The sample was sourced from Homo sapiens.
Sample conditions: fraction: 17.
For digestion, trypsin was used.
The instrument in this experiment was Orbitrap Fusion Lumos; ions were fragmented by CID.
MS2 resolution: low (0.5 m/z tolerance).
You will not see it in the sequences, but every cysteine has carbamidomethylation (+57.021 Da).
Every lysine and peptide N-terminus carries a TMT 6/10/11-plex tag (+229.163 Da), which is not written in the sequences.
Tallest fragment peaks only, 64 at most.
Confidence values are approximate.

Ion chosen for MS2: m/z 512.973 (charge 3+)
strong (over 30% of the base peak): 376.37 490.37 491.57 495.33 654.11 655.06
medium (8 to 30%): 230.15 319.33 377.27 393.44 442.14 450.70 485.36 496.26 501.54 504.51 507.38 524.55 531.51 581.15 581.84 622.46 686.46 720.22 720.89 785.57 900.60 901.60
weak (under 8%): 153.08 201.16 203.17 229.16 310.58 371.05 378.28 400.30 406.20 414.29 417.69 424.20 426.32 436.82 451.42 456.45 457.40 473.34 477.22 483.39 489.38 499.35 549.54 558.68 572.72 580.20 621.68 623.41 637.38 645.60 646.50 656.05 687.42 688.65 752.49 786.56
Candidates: {"LLTEVDFNK": "firm, 99%"}
Elemental formula: C65[13C]8H119N13[15N]2O20; Theoretical neutral mass: 1535.8965 Da; Explained intensity: 34%; Bond coverage: 6 of 8; Protein: RecQ-like DNA helicase BLM (BLM, P54132); Organism: Homo sapiens; Precursor neutral mass: 1535.897 Da; Residues whose order the peaks leave open: L1-L2, T3-E4
Peak assignments:
  376.37 y1
  490.37 y2
  637.38 y3
  319.33 y3^2
  752.49 y4
  426.32 y5^2
  456.45 b2
  686.46 b4
  785.57 b5
  393.44 b5^2
  900.60 b6
  450.70 b6^2
  524.55 b7^2
  473.34 y2-17
  507.38 p-18^3
  377.27 y1 isotope
  687.42 b4 isotope
  786.56 b5 isotope
  901.60 b6 isotope